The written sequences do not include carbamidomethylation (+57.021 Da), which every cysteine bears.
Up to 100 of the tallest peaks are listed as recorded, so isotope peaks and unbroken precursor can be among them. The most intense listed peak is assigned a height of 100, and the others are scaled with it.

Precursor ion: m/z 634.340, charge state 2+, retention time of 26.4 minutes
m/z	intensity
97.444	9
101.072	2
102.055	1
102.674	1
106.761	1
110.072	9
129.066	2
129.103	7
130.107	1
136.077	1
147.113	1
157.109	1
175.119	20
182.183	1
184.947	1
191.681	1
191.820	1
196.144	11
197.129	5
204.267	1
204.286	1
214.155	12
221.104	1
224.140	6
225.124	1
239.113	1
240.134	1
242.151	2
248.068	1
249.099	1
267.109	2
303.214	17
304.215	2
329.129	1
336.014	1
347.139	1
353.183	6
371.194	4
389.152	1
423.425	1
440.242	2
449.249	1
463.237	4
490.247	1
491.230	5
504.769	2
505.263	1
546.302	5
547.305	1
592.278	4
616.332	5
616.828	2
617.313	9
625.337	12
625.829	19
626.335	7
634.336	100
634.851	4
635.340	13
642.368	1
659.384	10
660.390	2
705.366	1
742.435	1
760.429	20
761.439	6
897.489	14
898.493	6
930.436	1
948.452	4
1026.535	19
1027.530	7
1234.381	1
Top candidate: QIEHTLNEKR (0.99)
Formula: C53H90N18O18
Monoisotopic mass: 1266.6680 Da
Intensity explained: 54%
Cleavages seen: 7 of 9
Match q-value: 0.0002
Ion assignments: y1 = 175.12, y2 = 303.21, y4 = 546.30, y5 = 659.38, y6 = 760.43, y7 = 897.49, y7^2+ = 449.25, y8 = 1026.54, b2 = 242.15, b3 = 371.19, y1-H2O = 157.11, y7-H2O^2+ = 440.24, y8-H2O^2+ = 504.77, y8-NH3^2+ = 505.26, b2-H2O = 224.14, b2-NH3 = 225.12, b3-H2O = 353.18, b4-H2O = 490.25, b4-NH3 = 491.23, b5-NH3 = 592.28, b8-NH3 = 948.45, a1 = 101.07, a2 = 214.16, p-H2O^2+ = 625.34, p-NH3^2+ = 625.83, internal HT-H2O = 221.10, internal HT = 239.11, internal EH-H2O = 249.10, internal EH = 267.11, imm E = 102.06, imm H = 110.07, y2 13C = 304.22, y4 13C = 547.31, p-NH3^2+ 13C = 626.34, y5 13C = 660.39, y7 13C = 898.49, y8 13C = 1027.53

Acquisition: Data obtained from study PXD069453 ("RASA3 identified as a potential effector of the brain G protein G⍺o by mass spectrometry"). The sample material stems from Mus musculus. Recorded for this sample: material: whole brain lysate immunoprecipitate; treatment: control IgG IP; extract: gel plug in-gel tryptic digest. Proteins were proteolysed with trypsin. The mass spectrometer used was Q Exactive Plus, with HCD as the fragmentation method.